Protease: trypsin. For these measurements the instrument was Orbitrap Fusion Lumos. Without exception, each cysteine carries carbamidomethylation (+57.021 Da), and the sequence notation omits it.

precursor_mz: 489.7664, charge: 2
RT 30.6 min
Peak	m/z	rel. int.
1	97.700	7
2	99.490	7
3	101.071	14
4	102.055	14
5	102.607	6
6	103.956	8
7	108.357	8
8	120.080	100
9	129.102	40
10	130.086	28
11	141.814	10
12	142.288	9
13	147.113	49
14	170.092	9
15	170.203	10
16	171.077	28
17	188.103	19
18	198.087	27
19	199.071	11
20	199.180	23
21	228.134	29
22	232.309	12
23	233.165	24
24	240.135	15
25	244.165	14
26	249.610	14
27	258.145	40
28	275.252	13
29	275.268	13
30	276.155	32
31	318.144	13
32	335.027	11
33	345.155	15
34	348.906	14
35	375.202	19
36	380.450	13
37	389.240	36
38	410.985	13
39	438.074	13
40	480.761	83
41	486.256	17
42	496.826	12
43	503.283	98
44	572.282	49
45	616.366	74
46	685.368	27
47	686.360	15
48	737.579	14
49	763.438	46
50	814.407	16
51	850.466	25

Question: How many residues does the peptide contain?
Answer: 8 residues.

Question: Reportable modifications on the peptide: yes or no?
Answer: None to report.

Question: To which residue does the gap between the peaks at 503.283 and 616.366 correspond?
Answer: Peak-to-peak difference 113.083; matches leucine or isoleucine (L/I), residue mass 113.084.

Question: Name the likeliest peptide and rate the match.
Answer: QSFLNLEK [99%]

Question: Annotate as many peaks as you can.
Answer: {"a1": 101.071, "imm. E": 102.055, "imm. F": 120.080, "y1-H2O": 129.102, "y1-NH3": 130.086, "y1": 147.113, "a2": 188.103, "b2-H2O": 198.087, "b2-NH3": 199.071, "int(LN)": 228.134, "y2-H2O": 258.145, "y2": 276.155, "b3-H2O": 345.155, "int(FLN)": 375.202, "y3": 389.240, "precursor-H2O++": 480.761, "y4-NH3": 486.256, "y4": 503.283, "b5-H2O": 572.282, "y5": 616.366, "b6-H2O": 685.368, "y6": 763.438, "b7-H2O": 814.407, "y7": 850.466}

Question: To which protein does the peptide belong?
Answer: Uncharacterized protein (Fjoh_2067, A5FI73), residues 875 to 882.